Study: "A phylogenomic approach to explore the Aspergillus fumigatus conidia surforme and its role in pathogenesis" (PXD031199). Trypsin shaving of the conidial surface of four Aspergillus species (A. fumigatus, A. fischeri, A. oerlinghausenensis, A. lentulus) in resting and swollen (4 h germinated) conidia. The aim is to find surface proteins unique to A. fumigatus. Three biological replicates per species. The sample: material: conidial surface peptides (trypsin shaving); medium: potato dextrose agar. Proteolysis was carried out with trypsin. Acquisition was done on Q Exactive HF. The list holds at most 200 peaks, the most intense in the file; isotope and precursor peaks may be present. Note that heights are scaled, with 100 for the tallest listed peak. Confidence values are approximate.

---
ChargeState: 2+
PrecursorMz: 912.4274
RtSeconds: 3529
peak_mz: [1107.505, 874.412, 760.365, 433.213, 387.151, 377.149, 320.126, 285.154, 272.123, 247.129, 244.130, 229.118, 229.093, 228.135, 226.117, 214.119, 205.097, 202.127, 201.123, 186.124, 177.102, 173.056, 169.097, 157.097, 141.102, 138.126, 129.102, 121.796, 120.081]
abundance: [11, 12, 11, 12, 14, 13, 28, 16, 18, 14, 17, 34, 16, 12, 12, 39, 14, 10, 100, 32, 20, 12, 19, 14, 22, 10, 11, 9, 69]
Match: NVATM[Oxidation]INNLGFDGVDID, probability 0.90
Theoretical neutral mass: 1822.8407 Da; Precursor mass error: -0.3 ppm; Matched intensity: 50%; Backbone bonds with an ion: 5 of 16; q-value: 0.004; Precursor neutral mass: 1822.840 Da
Marked peaks:
247.129	y2
214.119	b2
285.154	b3
760.365	b7
874.412	b8
229.118	y2-H2O
186.124	a2
272.123	DGV internal
320.126	ATM[Oxidation] internal
377.149	GFDG internal
387.151	DGVD internal
433.213	ATM[Oxidation]I internal
120.081	imm. F